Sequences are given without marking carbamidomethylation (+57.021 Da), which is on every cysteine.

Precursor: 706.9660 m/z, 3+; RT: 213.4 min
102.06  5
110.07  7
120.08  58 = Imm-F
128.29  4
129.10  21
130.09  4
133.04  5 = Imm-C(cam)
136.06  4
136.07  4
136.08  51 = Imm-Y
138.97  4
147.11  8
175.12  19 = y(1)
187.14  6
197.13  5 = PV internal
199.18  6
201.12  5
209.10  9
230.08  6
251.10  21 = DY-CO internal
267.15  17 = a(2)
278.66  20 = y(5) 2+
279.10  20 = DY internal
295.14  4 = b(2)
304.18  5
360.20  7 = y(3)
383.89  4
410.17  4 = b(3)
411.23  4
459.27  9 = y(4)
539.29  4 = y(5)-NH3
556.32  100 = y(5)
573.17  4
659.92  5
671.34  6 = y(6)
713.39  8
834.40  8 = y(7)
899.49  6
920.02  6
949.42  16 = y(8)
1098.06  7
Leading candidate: FFDANCNDSVDYDPVNAR
Confidence: confident
Not ruled out: -
Mods: only the fixed ones; Elemental formula: C90H127N25O33S; Calculated mass: 2117.8749 Da; Backbone bonds with an ion: 9 of 17; From protein: EB1 C-terminal domain-containing protein (TRIADDRAFT_57922, B3S246); Location: 66-83; Observed mass: 2117.876 Da; Residues the ladder does not order: A4-V10, N16-A17

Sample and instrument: The sample analysed here came from Trichoplax sp. H2. Proteins were subjected to digestion with trypsin. Spectra from Q Exactive, fragmentation method HCD.